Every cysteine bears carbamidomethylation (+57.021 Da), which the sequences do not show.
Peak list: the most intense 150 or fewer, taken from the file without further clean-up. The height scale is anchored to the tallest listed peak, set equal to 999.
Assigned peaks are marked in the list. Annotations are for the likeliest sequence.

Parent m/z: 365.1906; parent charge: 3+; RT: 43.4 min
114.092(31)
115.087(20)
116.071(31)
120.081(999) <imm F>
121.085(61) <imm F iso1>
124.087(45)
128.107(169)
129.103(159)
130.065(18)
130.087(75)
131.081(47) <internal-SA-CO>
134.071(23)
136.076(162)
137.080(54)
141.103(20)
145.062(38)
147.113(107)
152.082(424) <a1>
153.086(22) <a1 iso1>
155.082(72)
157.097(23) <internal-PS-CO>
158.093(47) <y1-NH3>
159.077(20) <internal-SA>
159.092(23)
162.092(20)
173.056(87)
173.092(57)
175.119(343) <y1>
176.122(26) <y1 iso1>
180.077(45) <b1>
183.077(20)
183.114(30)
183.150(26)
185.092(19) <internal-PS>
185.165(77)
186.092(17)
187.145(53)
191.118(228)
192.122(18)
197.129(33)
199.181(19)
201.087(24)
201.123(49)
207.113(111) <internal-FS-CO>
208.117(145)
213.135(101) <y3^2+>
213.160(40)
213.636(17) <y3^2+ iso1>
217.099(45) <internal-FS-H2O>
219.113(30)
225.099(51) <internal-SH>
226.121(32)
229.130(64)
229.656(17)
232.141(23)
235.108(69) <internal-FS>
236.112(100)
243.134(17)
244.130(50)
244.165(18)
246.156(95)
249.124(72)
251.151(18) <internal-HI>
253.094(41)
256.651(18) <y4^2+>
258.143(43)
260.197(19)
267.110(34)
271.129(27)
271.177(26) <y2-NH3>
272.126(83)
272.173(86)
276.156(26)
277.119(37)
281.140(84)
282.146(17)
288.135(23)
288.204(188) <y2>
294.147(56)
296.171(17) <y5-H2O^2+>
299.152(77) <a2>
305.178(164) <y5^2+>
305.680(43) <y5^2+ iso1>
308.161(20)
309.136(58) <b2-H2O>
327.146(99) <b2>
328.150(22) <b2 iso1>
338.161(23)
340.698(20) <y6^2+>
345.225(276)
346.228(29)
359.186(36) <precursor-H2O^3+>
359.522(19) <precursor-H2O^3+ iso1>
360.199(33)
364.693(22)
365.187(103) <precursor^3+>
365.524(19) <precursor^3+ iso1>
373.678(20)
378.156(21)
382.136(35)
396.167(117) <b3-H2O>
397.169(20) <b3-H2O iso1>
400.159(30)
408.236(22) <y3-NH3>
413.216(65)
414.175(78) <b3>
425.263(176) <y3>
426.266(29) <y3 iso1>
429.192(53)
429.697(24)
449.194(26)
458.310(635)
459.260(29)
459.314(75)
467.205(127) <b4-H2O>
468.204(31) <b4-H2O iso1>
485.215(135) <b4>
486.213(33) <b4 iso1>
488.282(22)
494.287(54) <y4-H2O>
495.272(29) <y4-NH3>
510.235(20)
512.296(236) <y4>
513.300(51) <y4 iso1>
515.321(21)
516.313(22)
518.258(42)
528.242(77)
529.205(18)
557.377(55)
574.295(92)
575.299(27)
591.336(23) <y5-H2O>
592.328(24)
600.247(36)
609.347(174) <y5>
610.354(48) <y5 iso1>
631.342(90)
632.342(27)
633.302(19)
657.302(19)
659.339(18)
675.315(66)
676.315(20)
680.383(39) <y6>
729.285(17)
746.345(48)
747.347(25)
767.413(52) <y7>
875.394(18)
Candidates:
1) [+42.0106]-HFSAPSHIR	0.90
Modifications: acetylation on the N-terminus
Chemical formula: C49H72N16O13
Mass error: +3.2 ppm
Backbone bonds with an ion: 8 of 8
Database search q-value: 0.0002
Taxon: Bombyx mori
Precursor neutral mass: 1092.550 Da
Order not shown by the fragments: none

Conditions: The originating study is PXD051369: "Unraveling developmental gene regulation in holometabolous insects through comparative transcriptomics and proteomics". The sample analysed here came from Bombyx mori. The sample: material: whole animal; time: pupa, day 3 post-pupation; stage: pupa. The digest was prepared with trypsin. For these measurements the instrument was Orbitrap Exploris 480 and fragmentation was done by HCD.